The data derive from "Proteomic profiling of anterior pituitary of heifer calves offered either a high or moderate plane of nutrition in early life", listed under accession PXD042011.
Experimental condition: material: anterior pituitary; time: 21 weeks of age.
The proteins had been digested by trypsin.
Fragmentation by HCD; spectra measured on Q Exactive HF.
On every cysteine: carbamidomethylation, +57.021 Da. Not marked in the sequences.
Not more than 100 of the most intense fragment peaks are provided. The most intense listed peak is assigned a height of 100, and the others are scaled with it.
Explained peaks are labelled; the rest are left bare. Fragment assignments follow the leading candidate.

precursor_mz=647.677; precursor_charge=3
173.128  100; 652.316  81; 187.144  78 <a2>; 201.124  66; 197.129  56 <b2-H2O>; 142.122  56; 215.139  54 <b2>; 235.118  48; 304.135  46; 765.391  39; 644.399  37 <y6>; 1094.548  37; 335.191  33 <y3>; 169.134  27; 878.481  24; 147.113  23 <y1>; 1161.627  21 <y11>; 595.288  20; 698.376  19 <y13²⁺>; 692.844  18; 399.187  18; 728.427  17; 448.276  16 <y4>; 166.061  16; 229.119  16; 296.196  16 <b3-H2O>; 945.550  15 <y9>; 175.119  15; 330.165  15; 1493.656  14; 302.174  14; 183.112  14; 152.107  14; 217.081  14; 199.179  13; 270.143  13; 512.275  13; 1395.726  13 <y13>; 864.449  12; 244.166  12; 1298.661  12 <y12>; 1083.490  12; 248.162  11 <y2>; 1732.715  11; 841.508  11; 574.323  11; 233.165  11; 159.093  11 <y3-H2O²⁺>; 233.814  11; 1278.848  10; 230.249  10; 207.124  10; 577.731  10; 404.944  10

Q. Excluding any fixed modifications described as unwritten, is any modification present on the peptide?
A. No reportable modification.

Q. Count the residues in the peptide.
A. 18 amino acid residues.

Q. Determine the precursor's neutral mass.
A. Computed: 1940.009 Da. Method: (m/z − 1.00728) × 3.

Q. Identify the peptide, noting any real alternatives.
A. LTVTMPHTDGMLPVISTK [99%]

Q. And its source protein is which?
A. FRAS1-related extracellular matrix protein 2 (FREM2, F1MFH3), residues 2542 to 2559.

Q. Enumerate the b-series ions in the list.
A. b2.